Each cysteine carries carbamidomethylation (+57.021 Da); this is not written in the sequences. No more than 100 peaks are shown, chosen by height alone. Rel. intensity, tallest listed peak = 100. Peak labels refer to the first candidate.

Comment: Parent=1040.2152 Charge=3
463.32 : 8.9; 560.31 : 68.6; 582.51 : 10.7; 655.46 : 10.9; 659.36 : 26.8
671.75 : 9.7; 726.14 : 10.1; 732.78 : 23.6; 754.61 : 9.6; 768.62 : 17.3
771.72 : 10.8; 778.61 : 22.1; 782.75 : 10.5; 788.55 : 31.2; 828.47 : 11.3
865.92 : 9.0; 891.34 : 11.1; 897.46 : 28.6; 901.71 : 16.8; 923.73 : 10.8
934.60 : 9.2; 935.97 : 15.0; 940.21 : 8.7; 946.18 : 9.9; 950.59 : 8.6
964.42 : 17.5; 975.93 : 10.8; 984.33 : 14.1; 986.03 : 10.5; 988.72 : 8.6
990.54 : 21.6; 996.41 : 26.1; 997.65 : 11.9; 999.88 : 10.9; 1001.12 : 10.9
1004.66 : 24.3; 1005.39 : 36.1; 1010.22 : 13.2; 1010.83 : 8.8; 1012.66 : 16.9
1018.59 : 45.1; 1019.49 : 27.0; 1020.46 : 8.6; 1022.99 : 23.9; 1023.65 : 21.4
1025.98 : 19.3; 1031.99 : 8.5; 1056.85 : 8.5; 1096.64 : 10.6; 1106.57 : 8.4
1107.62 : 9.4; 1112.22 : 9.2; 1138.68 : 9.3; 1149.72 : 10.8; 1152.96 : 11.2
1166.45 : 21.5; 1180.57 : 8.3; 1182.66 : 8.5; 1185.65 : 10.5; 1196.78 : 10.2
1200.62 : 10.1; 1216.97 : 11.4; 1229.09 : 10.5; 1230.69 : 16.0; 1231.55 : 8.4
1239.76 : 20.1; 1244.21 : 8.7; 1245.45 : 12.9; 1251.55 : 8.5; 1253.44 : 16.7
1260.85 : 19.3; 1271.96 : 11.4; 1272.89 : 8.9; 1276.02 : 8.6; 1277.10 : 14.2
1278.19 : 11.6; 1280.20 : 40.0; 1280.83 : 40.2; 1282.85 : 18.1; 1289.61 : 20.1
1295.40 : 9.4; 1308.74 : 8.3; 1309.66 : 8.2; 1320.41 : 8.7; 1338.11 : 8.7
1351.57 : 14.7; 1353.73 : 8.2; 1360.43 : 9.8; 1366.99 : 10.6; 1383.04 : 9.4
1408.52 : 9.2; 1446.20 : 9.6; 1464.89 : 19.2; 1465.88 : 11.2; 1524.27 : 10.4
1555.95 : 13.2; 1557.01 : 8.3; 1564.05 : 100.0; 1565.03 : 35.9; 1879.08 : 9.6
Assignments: 463.32 (y(4)), 560.31 (y(5)), 659.36 (y(6)), 788.55 (y(7)), 901.71 (y(8)), 1200.62 (y(11)), 1555.95 (y(14)), 778.61 (y(14)^2), 582.51 (b(5)), 1464.89 (b(13)), 1564.05 (b(14)), 782.75 (b(14)^2), 988.72 (b(18)^2), 1166.45 (b(21)^2), 1230.69 (b(22)^2), 1280.20 (b(23)^2), 1012.66 (y(9)-18), 1465.88 (b(13) iso1), 1557.01 (y(14) iso1), 1565.03 (b(14) iso1)
Best candidate: [Carbamyl]-LVLNVGYSHPVEIVPEEGIEIEVPSQTK
Confidence in the match: 0.25
Next best: anything else (confidence 0.75)
Measured neutral mass: 3117.624 Da

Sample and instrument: The sample material stems from Bacillus subtilis subsp. subtilis str. 168. Conditions of this sample: strain: 168 trp+; material: cells; extract: Lys-C digest; method: LTQ Orbitrap Elite, CID. Which fragmentation method? CID. Low-resolution MS/MS; allow 0.5 m/z on fragment masses.